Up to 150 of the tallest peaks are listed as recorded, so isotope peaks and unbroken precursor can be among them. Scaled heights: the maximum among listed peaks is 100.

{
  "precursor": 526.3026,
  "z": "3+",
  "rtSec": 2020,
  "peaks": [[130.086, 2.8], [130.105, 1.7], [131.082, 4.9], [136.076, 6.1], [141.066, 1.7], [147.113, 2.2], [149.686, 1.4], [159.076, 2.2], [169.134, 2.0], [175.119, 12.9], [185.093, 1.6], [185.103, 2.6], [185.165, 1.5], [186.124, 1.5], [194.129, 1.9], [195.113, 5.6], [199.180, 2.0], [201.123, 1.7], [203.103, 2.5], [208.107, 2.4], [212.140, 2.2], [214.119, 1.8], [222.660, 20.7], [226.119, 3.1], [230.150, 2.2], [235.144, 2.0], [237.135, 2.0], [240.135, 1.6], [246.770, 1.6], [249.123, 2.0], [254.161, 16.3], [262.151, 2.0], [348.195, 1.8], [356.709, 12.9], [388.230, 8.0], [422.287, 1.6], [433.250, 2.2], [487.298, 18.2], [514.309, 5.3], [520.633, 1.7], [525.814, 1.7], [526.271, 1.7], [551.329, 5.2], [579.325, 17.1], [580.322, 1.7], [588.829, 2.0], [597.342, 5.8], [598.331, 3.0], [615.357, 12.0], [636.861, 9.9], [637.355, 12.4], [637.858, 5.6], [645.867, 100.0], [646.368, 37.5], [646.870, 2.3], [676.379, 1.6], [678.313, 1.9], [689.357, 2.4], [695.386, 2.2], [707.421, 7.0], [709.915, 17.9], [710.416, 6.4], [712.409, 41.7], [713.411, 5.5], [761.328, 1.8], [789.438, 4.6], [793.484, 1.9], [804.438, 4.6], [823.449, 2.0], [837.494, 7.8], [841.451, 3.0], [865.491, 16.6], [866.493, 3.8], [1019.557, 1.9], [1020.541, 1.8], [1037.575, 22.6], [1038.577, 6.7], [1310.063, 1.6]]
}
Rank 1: GTKPRPVEPQVNVR - 99%
PTMs: none | Chemical formula: C68H117N23O20 | Calculated mass: 1575.8845 Da | Error: +0.9 ppm | Explained intensity: 80% | Bond coverage: 10 of 13 | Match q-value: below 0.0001 | Protein match: NAD(P)H-quinone oxidoreductase subunit M, chloroplastic (KK1_009211, A0A151TSI6)
Ions assigned:
| m/z | ion |
|---|---|
| 131.082 | a2 |
| 141.066 | b2-H2O |
| 159.076 | b2 |
| 175.119 | y1 |
| 186.124 | internal VN-CO |
| 212.140 | internal TK-H2O |
| 214.119 | internal VN |
| 226.119 | internal PQ |
| 230.150 | internal TK |
| 254.161 | internal PR |
| 262.151 | b5-NH3^2 |
| 348.195 | y6-NH3^2 |
| 356.709 | y6^2 |
| 388.230 | y3 |
| 433.250 | b8^2 |
| 487.298 | y4 |
| 579.325 | internal PRPVE |
| 580.322 | internal PRPVE+i |
| 588.829 | y10-NH3^2 |
| 597.342 | y10^2 |
| 598.331 | y5-NH3 |
| 615.357 | y5 |
| 636.861 | y11-H2O^2 |
| 637.355 | y11-NH3^2 |
| 637.858 | y11-NH3^2+i |
| 645.867 | y11^2 |
| 646.368 | y11^2+i |
| 646.870 | y11^2+2i |
| 676.379 | internal PRPVEP |
| 695.386 | y6-NH3 |
| 709.915 | y12^2 |
| 710.416 | y12^2+i |
| 712.409 | y6 |
| 713.411 | y6+i |
| 823.449 | y7-H2O |
| 837.494 | a8 |
| 841.451 | y7 |
| 865.491 | b8 |
| 866.493 | b8+i |
| 1019.557 | y9-H2O |
| 1020.541 | y9-NH3 |
| 1037.575 | y9 |
| 1038.577 | y9+i |

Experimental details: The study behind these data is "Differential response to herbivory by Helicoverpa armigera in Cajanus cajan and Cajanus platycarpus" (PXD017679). Sample: Cajanus cajan. Experimental condition: material: leaf. enzyme=trypsin. These spectra were measured on Q Exactive HF.